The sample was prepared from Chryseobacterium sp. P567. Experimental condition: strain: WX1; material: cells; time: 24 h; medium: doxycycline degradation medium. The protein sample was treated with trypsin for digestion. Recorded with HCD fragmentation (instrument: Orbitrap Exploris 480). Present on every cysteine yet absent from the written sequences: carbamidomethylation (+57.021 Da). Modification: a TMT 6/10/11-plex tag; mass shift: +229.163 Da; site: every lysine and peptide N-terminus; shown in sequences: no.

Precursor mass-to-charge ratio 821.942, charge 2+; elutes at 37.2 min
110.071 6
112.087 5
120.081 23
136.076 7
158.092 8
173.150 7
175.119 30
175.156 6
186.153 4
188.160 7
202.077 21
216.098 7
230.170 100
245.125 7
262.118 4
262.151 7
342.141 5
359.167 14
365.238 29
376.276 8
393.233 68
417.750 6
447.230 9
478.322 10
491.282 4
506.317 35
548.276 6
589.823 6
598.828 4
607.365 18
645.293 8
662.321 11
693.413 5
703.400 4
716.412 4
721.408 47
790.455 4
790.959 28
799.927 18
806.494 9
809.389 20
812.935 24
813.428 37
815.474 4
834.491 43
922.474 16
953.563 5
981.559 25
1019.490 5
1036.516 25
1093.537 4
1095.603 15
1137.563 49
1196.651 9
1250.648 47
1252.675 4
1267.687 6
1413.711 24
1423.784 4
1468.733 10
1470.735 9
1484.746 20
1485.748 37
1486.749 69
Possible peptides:
1) IQSYLFSAQGGSR (prob. 0.90)
2) IQSYLFSQAGGSR (prob. 0.10)
Modified residues: only the fixed ones
Calculated mass: 1641.8678 Da
Share of listed intensity explained: 41%
Neutral mass: 1641.869 Da
Order taken from the database: I1-Y4, S7-Q9
Ion assignments (first sequence): 230.170 cleaved tag; 721.408 b4; 834.491 b5; 813.428 precursor-NH3(2+); 175.119 y1; 981.559 b6; 812.935 precursor-H2O(2+); 120.081 F immonium; 809.389 y8; 922.474 y9; 359.167 y4-NH3; 662.321 y7; 806.494 a5; 158.092 y1-NH3; 645.293 y7-NH3; 262.151 y2; 245.125 y2-NH3; 136.076 Y immonium; 1267.687 b9; 953.563 a6; 112.087 R-NH3 immonium; 693.413 a4; 703.400 b4-H2O